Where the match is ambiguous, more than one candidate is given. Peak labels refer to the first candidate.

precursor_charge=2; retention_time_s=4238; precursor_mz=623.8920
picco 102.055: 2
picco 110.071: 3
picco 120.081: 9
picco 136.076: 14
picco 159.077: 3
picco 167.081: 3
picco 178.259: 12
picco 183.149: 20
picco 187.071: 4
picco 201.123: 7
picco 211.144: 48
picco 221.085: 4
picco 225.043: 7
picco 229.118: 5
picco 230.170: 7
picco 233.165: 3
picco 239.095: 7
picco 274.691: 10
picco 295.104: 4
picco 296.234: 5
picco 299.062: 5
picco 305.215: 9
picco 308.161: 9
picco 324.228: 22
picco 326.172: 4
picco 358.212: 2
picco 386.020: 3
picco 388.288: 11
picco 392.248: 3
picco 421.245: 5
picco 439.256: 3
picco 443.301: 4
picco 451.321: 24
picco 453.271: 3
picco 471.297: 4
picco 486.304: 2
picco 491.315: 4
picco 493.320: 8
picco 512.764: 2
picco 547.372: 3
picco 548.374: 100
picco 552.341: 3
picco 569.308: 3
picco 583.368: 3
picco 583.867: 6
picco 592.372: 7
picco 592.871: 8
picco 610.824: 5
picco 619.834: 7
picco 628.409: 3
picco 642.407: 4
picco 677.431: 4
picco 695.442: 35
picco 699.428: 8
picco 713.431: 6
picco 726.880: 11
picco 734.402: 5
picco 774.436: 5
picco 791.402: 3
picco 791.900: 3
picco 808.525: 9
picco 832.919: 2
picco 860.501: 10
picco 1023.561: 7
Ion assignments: y2 at 548.374 | y3 at 695.442 | y1 at 451.321 | int PLI at 324.228 | b3-H2O at 308.161 | tag ion at 305.215 | y4 at 808.525 | immonium F at 120.081 | a2 at 201.123 | b4-H2O at 421.245 | b2 at 229.118 | b3 at 326.172 | int PLIF at 471.297 | y3-H2O at 677.431 | b4 at 439.256 | b5 at 552.341 | int IFP at 358.212 | a1 at 102.055
Suggested sequence: EVPLIFPK[TMTpro]
Confidence in the match: firm, 99%
Mods: a TMTpro tag on K8
Molecular formula: C55[13C]7H100N10[15N]2O14
Monoisotopic mass: 1245.7658 Da
Precursor error: +3.0 ppm
Intensity explained: 46%
Cleavages seen: 6 of 7
Neutral mass: 1245.769 Da
Order not shown by the fragments: E1-V2

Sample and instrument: Sample organism: Mus musculus. Experimental condition: material: heart. The proteins underwent trypsin digestion. The fragmentation method was HCD, and the measurements were made on Orbitrap Fusion Lumos.